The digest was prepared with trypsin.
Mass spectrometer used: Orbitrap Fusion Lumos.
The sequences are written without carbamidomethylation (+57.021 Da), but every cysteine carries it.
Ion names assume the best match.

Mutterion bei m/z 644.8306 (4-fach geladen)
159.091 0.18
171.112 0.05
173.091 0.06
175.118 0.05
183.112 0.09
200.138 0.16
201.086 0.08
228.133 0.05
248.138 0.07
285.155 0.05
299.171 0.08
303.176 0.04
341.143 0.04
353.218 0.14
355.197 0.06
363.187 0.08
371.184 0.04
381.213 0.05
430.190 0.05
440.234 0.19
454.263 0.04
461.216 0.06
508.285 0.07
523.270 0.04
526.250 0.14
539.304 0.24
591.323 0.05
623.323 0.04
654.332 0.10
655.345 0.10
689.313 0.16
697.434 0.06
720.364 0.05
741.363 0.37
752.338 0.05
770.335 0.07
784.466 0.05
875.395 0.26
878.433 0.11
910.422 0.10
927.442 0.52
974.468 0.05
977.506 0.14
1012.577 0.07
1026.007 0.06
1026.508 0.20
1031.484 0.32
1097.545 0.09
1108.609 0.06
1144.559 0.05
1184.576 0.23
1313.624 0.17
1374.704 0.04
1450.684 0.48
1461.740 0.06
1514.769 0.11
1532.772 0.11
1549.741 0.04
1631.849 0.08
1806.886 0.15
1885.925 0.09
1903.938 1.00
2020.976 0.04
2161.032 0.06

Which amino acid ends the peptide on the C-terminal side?
Arginine, i.e. R.

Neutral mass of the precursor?
That works out to 2575.293 Da: (m/z − 1.00728) × 4.

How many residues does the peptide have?
Its length is 23 residues.

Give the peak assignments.
175.118 -> y1+ +R, 303.176 -> y2+ +Q, 440.234 -> y3+ +H, 539.304 -> y4+ +V, 654.332 -> y5+ +D, 741.363 -> y6+ +S, 371.184 -> y6++, 927.442 -> y7+ +W, 1026.508 -> y8+ +V, 1097.545 -> y9+ +A, 1184.576 -> y10+ +S, 1313.624 -> y11+ +E, 1450.684 -> y12+ +H, 1549.741 -> y13+ +V, 1806.886 -> y16+ +GSL, 1903.938 -> y17+ +P, 1026.007 -> y18++ +F, 228.133 -> b2+ +QV, 285.155 -> b3+ +G, 910.422 -> y7-NH3+, 1885.925 -> y17-H2O+, 2161.032 -> y19-H2O+, 381.213 -> b4-NH3+, 508.285 -> b5-H2O+, 1108.609 -> b11-H2O+, 1374.704 -> b13-H2O+, 1461.740 -> b14-H2O+, 1532.772 -> b15-H2O+, 1631.849 -> b16-H2O+, 2020.976 -> b19-NH3+, 200.138 -> a2+, 171.112 -> internal GI, 299.171 -> internal GIQ, 355.197 -> internal PGSL, 454.263 -> internal PGSLV, 591.323 -> internal PGSLVH, 159.091 -> W immonium

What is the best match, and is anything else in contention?
QVGIQFPGSLVHESAVWSDVHQR [0.99]
Likely co-fragmented peptide: AESAAEGATLGVWYYTDK/3 at m/z 644.64, with 201.086 -> b2+, 363.187 -> y3+, 430.190 -> b5+, 526.250 -> y4+, 689.313 -> y5+, 875.395 -> y6+, 1031.484 -> y8+, 1144.559 -> y9+